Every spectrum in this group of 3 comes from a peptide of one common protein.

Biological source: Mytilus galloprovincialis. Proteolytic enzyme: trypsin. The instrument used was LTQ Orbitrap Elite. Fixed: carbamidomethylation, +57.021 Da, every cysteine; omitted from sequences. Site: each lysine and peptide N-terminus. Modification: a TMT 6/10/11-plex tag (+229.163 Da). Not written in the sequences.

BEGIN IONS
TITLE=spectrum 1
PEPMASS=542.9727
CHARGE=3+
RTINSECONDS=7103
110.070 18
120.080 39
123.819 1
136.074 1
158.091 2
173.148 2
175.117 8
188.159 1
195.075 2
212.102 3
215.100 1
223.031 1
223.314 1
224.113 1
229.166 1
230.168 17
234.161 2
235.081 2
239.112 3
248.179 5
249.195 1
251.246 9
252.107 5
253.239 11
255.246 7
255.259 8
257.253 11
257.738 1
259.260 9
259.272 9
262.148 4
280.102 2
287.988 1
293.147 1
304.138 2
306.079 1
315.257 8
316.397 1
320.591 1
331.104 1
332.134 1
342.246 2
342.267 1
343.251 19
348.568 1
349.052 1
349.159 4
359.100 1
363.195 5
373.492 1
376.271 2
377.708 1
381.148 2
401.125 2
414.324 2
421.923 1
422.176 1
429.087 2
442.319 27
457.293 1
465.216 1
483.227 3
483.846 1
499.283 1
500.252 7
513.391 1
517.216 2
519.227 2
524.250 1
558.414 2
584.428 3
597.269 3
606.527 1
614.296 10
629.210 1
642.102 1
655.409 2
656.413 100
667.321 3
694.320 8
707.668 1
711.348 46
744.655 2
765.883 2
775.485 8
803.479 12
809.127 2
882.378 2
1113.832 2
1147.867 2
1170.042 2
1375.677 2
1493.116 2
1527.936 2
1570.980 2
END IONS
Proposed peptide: LVVDFIPNHTSR
Match confidence: 0.99
Matched peaks: 175.117 is y1 | 262.148 is y2 | 363.195 is y3 | 500.252 is y4 | 614.296 is y5 | 711.348 is y6 | 343.251 is b1 | 442.319 is b2 | 656.413 is b4 | 803.479 is b5 | 158.091 is y1-NH3 | 483.227 is y4-NH3 | 597.269 is y5-NH3 | 694.320 is y6-NH3 | 315.257 is a1 | 414.324 is a2 | 513.391 is a3 | 775.485 is a5 | 212.102 is PN internal | 215.100 is VD internal | 224.113 is NH-CO internal | 239.112 is HT internal | 252.107 is NH internal | 349.159 is PNH internal | 110.070 is immonium H | 120.080 is immonium F | 230.168 is intact tag

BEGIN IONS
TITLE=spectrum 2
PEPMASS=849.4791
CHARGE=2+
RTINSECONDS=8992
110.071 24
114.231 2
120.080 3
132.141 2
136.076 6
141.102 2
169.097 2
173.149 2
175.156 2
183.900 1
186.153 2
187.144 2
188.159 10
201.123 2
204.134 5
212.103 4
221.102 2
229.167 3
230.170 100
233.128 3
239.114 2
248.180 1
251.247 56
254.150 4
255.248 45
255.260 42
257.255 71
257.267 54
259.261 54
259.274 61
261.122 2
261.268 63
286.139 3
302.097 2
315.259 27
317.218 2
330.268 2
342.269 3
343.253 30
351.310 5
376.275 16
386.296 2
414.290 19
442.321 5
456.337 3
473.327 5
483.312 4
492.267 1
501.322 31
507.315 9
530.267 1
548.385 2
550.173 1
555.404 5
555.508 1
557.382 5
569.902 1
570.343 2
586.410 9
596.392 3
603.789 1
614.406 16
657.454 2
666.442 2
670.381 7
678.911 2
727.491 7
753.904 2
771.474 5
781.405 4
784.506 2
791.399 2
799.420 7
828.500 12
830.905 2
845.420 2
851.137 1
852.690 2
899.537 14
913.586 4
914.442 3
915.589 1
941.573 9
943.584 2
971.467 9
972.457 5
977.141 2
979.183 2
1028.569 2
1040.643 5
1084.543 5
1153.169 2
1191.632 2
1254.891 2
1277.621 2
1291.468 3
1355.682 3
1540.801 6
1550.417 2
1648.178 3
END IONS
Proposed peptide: IASLIGDEYMK
Match confidence: 0.99
Matched peaks: 376.275 is y1 | 507.315 is y2 | 670.381 is y3 | 799.420 is y4 | 914.442 is y5 | 971.467 is y6 | 1084.543 is y7 | 343.253 is b1 | 414.290 is b2 | 501.322 is b3 | 614.406 is b4 | 727.491 is b5 | 784.506 is b6 | 899.537 is b7 | 1191.632 is b9 | 781.405 is y4-H2O | 483.312 is b3-H2O | 596.392 is b4-H2O | 315.259 is a1 | 386.296 is a2 | 473.327 is a3 | 586.410 is a4 | 286.139 is IGD internal | 302.097 is GDE internal | 136.076 is immonium Y | 230.170 is intact tag

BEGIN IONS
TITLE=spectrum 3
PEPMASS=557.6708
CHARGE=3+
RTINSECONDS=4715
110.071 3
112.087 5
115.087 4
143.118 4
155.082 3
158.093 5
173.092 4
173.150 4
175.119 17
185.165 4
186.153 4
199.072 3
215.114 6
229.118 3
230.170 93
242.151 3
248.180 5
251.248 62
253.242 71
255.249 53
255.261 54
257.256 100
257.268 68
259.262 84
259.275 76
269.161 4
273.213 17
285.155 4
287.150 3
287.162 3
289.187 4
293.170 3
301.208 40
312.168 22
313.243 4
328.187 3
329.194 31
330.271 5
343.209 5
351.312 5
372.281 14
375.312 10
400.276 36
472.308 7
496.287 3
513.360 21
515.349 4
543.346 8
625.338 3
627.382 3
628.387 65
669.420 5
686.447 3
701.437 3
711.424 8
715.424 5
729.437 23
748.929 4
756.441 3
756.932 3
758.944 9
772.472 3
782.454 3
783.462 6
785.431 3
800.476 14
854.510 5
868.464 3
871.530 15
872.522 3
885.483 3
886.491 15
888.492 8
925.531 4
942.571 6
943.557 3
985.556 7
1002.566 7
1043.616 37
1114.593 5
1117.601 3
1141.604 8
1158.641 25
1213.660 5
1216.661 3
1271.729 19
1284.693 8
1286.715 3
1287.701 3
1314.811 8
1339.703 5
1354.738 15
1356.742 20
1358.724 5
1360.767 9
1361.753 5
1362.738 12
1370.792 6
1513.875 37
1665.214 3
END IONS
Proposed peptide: AVLDTAANKPGR
Match confidence: 0.99
Matched peaks: 175.119 is y1 | 329.194 is y3 | 686.447 is y4 | 871.530 is y6 | 942.571 is y7 | 1043.616 is y8 | 1158.641 is y9 | 1271.729 is y10 | 1370.792 is y11 | 301.208 is b1 | 400.276 is b2 | 513.360 is b3 | 628.387 is b4 | 729.437 is b5 | 800.476 is b6 | 985.556 is b8 | 158.093 is y1-NH3 | 215.114 is y2-NH3 | 312.168 is y3-NH3 | 669.420 is y4-NH3 | 783.462 is y5-NH3 | 854.510 is y6-NH3 | 925.531 is y7-NH3 | 1141.604 is y9-NH3 | 711.424 is b5-H2O | 782.454 is b6-H2O | 273.213 is a1 | 372.281 is a2 | 701.437 is a5 | 328.187 is VLD internal | 543.346 is ANK internal | 112.087 is immonium R-NH3 | 230.170 is intact tag

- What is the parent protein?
  Solute carrier family 3 (Neutral and basic amino acid transporter), member 1 (MGAL_10B091771, A0A8B6HKA7).

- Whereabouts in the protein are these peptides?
  LVVDFIPNHTSR (213-224), AVLDTAANKPGR (365-376), IASLIGDEYMK (450-460).

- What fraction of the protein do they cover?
  35 of 701 residues; coverage 5%.